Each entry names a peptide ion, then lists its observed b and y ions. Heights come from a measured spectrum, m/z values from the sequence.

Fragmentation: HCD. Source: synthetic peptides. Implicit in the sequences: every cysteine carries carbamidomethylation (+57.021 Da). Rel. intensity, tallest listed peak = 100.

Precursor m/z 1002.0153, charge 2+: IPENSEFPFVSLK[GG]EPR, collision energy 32
175.119 3 y1
211.144 6 b2
272.172 18 y2
340.187 4 b3
401.214 2 y3
454.230 4 b4
541.262 3 b5
643.352 5 y4
670.304 7 b6
756.436 5 y5
817.373 6 b7
843.468 29 y6
942.537 10 y7
945.473 6 y15(2+)
1061.494 2 b9
1089.605 9 y8
1186.658 100 y9
1333.726 26 y10
1462.769 10 y11
1549.801 6 y12
1663.844 5 y13
1792.886 4 y14

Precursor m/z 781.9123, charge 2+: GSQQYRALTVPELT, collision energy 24
233.150 7 y2
362.192 1 y3
459.245 92 y4
503.259 2 b9(2+)
552.793 4 b10(2+)
558.313 5 y5
601.320 2 b11(2+)
665.841 5 b12(2+)
720.342 1 b6
722.383 5 b13(2+)
791.379 1 b7
904.464 7 b8
1005.511 8 b9
1104.580 100 b10
1330.675 7 b12

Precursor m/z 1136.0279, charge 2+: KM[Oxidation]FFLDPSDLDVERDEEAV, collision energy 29
276.138 14 b2
423.206 10 b3
570.274 10 b4
683.359 19 b5
718.337 12 y6
798.385 100 b6
847.379 5 y7
855.414 3 b14(2+)
912.927 7 b15(2+)
946.448 26 y8
977.449 7 b16(2+)
998.463 3 y17(2+)
1041.970 12 b17(2+)
1061.475 10 y9
1071.980 5 y18(2+)
1077.488 16 b18(2+)
1097.497 7 b9
1174.559 22 y10
1289.586 3 y11
1376.618 3 y12
1473.670 60 y13

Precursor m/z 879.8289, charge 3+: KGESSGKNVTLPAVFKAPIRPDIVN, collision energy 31
133.061 20 y1
186.124 10 b2
232.129 8 y2
315.166 11 b3
402.198 5 b4
444.233 5 b9(2+)
489.230 5 b5
494.757 5 b10(2+)
546.252 5 b6
551.299 16 b11(2+)
557.293 5 y5
561.835 11 y10(2+)
599.825 8 b12(2+)
635.344 31 b13(2+)
674.347 13 b7
684.878 38 b14(2+)
713.394 5 y6
758.412 18 b15(2+)
768.948 28 y14(2+)
788.390 3 b8
822.459 16 b16(2+)
825.490 3 y15(2+)
826.478 7 y7
857.978 48 b17(2+)
876.014 3 y16(2+)
887.458 10 b9
906.504 15 b18(2+)
923.531 100 y8
925.549 11 y17(2+)
982.570 3 y18(2+)
988.506 8 b10
994.568 75 y9
1041.097 3 b20(2+)
1075.128 2 y20(2+)
1101.590 38 b11
1118.644 2 y21(2+)
1122.663 26 y10
1147.137 3 b22(2+)
1162.160 2 y22(2+)
1203.679 3 b23(2+)
1253.213 3 b24(2+)
1255.192 2 y24(2+)
1269.731 30 y11
1368.748 18 b14
1439.837 3 y13
1515.817 5 b15
1536.890 13 y14

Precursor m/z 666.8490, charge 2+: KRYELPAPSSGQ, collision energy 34
147.076 56 y1
204.098 29 y2
285.203 4 b2
291.130 21 y3
378.162 7 y4
394.227 10 b6(2+)
429.745 13 b7(2+)
448.267 3 b3
475.215 99 y5
478.272 6 b8(2+)
521.788 5 b9(2+)
546.252 7 y6
565.304 3 b10(2+)
577.309 30 b4
593.814 3 b11(2+)
643.305 18 y7
690.393 45 b5
756.389 3 y8
787.446 13 b6
858.483 100 b7
955.536 2 b8
1042.568 7 b9
1129.600 3 b10
1186.621 13 b11
1204.596 3 y11

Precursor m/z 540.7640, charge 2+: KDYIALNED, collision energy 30
134.045 36 y1
244.129 35 b2
263.087 21 y2
296.160 2 b5(2+)
352.703 2 b6(2+)
377.130 28 y3
407.193 18 b3
409.724 1 b7(2+)
474.245 10 b8(2+)
490.214 4 y4
520.277 50 b4
561.251 7 y5
591.314 100 b5
674.336 3 y6
704.398 63 b6
818.441 34 b7
947.483 11 b8

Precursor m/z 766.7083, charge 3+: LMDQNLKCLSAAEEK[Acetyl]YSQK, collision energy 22
147.113 27 y1
245.132 14 b2
275.171 13 y2
360.159 5 b3
362.203 45 y3
412.711 5 y6(2+)
477.232 17 y7(2+)
502.239 14 b8(2+)
512.751 27 y8(2+)
525.267 48 y4
548.269 19 y9(2+)
558.781 15 b9(2+)
591.786 7 y10(2+)
602.297 16 b10(2+)
637.815 28 b11(2+)
673.334 40 b12(2+)
695.372 44 y5
715.344 29 b6
737.855 41 b13(2+)
792.390 12 y13(2+)
802.376 23 b14(2+)
824.415 71 y6
848.932 11 y14(2+)
887.429 29 b15(2+)
905.954 12 y15(2+)
953.457 89 y7
968.961 30 b16(2+)
969.983 13 y16(2+)
1003.470 7 b8
1012.477 20 b17(2+)
1024.495 73 y8
1027.497 100 y17(2+)
1076.506 18 b18(2+)
1093.017 21 y18(2+)
1095.532 48 y9
1116.554 14 b9
1182.564 43 y10
1203.586 16 b10
1274.623 18 b11
1345.660 12 b12